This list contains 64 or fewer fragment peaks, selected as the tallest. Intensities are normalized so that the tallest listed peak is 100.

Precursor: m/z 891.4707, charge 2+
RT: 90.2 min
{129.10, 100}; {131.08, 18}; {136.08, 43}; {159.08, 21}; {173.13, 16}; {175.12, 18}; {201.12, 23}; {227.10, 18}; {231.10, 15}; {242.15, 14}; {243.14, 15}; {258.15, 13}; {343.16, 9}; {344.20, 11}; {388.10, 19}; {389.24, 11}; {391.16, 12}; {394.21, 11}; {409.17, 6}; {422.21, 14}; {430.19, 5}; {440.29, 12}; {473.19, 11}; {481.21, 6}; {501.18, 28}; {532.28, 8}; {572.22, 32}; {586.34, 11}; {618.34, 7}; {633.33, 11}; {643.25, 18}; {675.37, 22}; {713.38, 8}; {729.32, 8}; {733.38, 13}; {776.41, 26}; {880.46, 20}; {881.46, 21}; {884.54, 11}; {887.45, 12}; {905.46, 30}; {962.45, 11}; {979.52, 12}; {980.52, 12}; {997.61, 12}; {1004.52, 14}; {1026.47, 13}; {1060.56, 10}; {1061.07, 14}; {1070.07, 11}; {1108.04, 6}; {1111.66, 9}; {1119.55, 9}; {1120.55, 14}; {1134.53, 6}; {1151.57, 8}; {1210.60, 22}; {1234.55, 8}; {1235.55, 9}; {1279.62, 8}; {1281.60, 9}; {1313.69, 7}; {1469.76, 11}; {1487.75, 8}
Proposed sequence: KLPTPFSLLNSDSSLY, 90%
Molecular formula: C82H128N18O26
Calculated mass: 1780.9247 Da
Bond coverage: 6 of 15
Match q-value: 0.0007
Organism: Mus musculus
Observed mass: 1780.927 Da
Residues whose order the peaks leave open: K1-T4, P5-L8, S11-D12, L15-Y16
Identified fragments: 440.29 is b4, 884.54 is b8, 997.61 is b9, 1111.66 is b10, 1313.69 is b12, 1487.75 is b14, 1469.76 is b14-H2O, 136.08 is immonium Y
Further peaks fit a co-eluting peptide: SASYKPVFVTEITDDLHFYVQDVETGTQLEK (4+, m/z 890.69): 159.08 is b2, 389.24 is y3, 409.17 is b4, 675.37 is y6, 733.38 is b7, 776.41 is y7, 880.46 is b8, 905.46 is y8, 979.52 is b9, 1119.55 is y10

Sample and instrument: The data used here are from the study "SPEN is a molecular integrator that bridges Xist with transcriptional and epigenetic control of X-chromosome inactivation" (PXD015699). Sample origin: Mus musculus. Sample details: material: nuclear extract; extract: GFP-trap immunoprecipitate. The enzyme used for digestion was trypsin. The fragmentation method was HCD, and the measurements were made on Q Exactive HF-X.